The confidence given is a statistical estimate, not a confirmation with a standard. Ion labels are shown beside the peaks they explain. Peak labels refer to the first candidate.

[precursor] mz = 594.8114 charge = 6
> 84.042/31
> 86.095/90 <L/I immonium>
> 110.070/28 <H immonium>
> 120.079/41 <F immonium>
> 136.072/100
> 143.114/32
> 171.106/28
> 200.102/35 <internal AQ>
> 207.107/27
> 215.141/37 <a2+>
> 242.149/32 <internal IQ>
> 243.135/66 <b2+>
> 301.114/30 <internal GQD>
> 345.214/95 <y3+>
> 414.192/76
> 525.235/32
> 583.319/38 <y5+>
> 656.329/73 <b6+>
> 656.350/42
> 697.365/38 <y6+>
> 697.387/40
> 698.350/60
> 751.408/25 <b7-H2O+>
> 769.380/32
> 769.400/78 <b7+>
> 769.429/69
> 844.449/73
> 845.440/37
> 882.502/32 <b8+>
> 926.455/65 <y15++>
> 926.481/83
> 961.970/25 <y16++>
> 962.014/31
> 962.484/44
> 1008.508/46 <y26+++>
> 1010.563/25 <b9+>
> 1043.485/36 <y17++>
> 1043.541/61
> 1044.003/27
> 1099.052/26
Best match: LEIGQDLIQVAVAQYADTVRPEFYFNTHPTK
Estimated probability: 0.90
Modified residues: none | Theoretical neutral mass: 3562.8096 Da | Cleavages seen: 12 of 30 | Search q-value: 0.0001 | Protein match: Collagen alpha-3(VI) chain (COL6A3, P12111) | Organism: Homo sapiens | Order not fixed by the main ion series: L1-E2, I3-Q5, V10-Q14, D17-F25, T27-H28, P29-K31

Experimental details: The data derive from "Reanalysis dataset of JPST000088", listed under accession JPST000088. The sample is from Homo sapiens. Digestion: trypsin. Instrument | TripleTOF 5600.